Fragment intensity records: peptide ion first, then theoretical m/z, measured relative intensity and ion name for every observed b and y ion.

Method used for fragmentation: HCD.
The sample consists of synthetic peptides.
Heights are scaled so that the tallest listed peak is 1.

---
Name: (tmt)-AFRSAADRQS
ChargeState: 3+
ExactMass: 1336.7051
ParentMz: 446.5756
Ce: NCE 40
peak_mz: [106.050,234.108,301.207,302.692,346.208,381.727,390.210,417.245,448.276,474.759,505.237,519.260,552.809,576.274,647.311,734.343]
rel: [0.220,0.050,0.360,0.260,0.060,0.060,0.310,0.160,0.340,1.000,0.120,0.190,0.150,0.280,0.290,0.270]
annotation: ["y1","y2","b1","b3++","b4++","b5++","y3","b6++","b2","b7++","y4","y9++","b8++","y5","y6","y7"]

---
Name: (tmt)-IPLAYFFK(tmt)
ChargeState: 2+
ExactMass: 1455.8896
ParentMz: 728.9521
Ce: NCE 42
peak_mz: [343.254,376.276,417.242,440.307,523.344,553.391,624.428,670.413,787.492,833.476,904.513,934.560,1017.597,1081.628,1114.650]
rel: [1.000,0.640,0.170,0.100,0.570,0.130,0.130,0.430,0.060,0.310,0.260,0.040,0.090,0.040,0.470]
annotation: ["b1","y1","y4++","b2","y2","b3","b4","y3","b5","y4","y5","b6","y6","b7","y7"]

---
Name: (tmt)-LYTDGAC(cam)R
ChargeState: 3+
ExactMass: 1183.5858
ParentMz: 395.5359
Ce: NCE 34
peak_mz: [175.119,335.150,340.145,406.187,463.208,506.318,578.235,679.283]
rel: [0.180,0.160,0.010,0.100,1.000,0.880,0.410,0.250]
annotation: ["y1","y2","y6++","y3","y4","b2","y5","y6"]

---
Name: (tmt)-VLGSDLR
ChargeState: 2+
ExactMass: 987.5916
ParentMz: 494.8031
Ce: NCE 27
peak_mz: [175.119,288.203,329.239,442.323,660.367,701.403,814.487]
rel: [0.040,1.000,0.050,0.020,0.020,0.450,0.010]
annotation: ["y1","y2","b1","b2","y6","b5","b6"]

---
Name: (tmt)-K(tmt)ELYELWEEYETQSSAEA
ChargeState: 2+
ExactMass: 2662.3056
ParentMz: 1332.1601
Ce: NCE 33
peak_mz: [219.098,290.135,377.167,464.199,587.428,592.257,693.305,716.471,829.555,839.958,921.490,986.011,992.618,1036.535,1100.564,1121.661,1234.745,1420.824,1549.867]
rel: [0.110,0.040,0.060,0.110,0.240,0.100,0.090,0.280,0.280,1.000,0.300,0.540,0.270,0.240,0.120,0.610,0.550,0.160,0.150]
annotation: ["y2","y3","y4","y5","b1","y6","y7","b2","b3","b9++","b10++","b11++","b4","b12++","b13++","b5","b6","b7","b8"]

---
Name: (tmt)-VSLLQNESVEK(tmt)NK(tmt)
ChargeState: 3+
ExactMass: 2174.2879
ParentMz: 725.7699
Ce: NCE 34
peak_mz: [329.239,376.276,416.271,424.292,488.813,490.319,529.355,538.347,581.863,642.439,646.385,703.406,767.435,770.497,823.978,843.496,847.577,880.520,884.540,900.517,924.036,976.619,1013.583,1075.688,1100.615,1162.720,1199.683,1328.726,1405.805]
rel: [1.000,0.380,0.500,0.750,0.360,0.440,0.710,0.210,0.720,0.620,0.170,0.380,0.360,0.340,0.350,0.170,0.180,0.140,0.120,0.150,0.660,0.200,0.170,0.070,0.080,0.100,0.030,0.050,0.040]
annotation: ["b1","y1","b2","y3++","y4++","y2","b3","y5++","y6++","b4","y7++","y8++","y9++","b5","y10++","b11++","y3","y11++","b6","b12++","y12++","y4","b7","y5","b8","y6","b9","b10","y8"]

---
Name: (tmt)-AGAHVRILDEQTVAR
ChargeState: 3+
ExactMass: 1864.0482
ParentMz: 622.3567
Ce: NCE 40
peak_mz: [175.119,246.156,283.666,301.207,333.200,345.224,358.229,411.251,429.266,446.272,467.793,524.335,566.325,574.331,581.848,600.838,646.370,650.373,665.393,703.373,710.399,718.902,754.421,760.923,782.931,810.457,818.400,845.976,931.484,1044.568]
rel: [1.000,0.110,0.470,0.120,0.060,0.040,0.090,0.230,0.540,0.100,0.040,0.080,0.370,0.220,0.690,0.050,0.380,0.070,0.100,0.720,0.410,0.040,0.030,0.170,0.090,0.060,0.340,0.120,0.360,0.300]
annotation: ["y1","y2","b4++","b1","b5++","y3","b2","b6++","b3","y4","b7++","b8++","b4","y5","b9++","y10++","b10++","y11++","b5","y6","b11++","y12++","y13++","b12++","y14++","b13++","y7","b14++","y8","y9"]

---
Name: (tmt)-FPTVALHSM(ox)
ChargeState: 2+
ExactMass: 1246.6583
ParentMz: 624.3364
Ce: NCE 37
peak_mz: [166.053,253.085,377.239,390.144,498.297,503.228,541.813,574.265,575.339,674.407,745.445,858.529,871.434]
rel: [0.030,0.090,0.270,0.120,0.050,0.020,0.050,0.010,0.130,0.370,1.000,0.710,0.030]
annotation: ["y1","y2","b1","y3","b7++","y4","b8++","y5","b3","b4","b5","b6","y8"]